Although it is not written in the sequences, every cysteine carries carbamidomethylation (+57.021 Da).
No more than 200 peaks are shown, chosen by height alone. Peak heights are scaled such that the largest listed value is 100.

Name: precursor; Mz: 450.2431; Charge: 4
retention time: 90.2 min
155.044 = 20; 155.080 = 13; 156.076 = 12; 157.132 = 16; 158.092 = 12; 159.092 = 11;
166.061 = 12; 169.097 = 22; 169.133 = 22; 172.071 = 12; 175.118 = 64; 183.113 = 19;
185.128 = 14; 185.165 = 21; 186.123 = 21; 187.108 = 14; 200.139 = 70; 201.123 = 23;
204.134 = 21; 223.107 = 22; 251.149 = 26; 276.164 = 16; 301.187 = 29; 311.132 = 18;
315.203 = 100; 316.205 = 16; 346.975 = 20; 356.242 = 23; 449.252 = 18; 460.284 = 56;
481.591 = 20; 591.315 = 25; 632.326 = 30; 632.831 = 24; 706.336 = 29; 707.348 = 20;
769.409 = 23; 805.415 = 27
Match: NGIIHSSVGKVDFEPAK, probability 0.90
Molecular formula: C80H128N22O25 | Monoisotopic mass: 1796.9421 Da | Mass error: +0.7 ppm | Share of listed intensity explained: 39% | Bonds covered: 6 of 16 | Protein: Large ribosomal subunit protein uL1 (rplA, Q9HWC6) | Residues: 168-184 | Precursor neutral mass: 1796.943 Da | Residues whose order the peaks leave open: N1-G2, I3-H5, S6-K10, F13-E14, P15-K17
Explained peaks: y3 = 315.20; y2-H2O = 200.14; y12²⁺ = 632.33; y6 = 706.34; y7 = 805.42; y5 = 591.32; y12²⁺ isotope = 632.83; y2-NH3 = 201.12; b2-NH3 = 155.04; y3 isotope = 316.21; b2 = 172.07

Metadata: The biological source of the sample is Pseudomonas aeruginosa PAO1. Experimental condition: material: cells; medium: M9 minimal medium; time: 16 h (mid-log phase). The digesting enzyme was trypsin. Instrument | Q Exactive.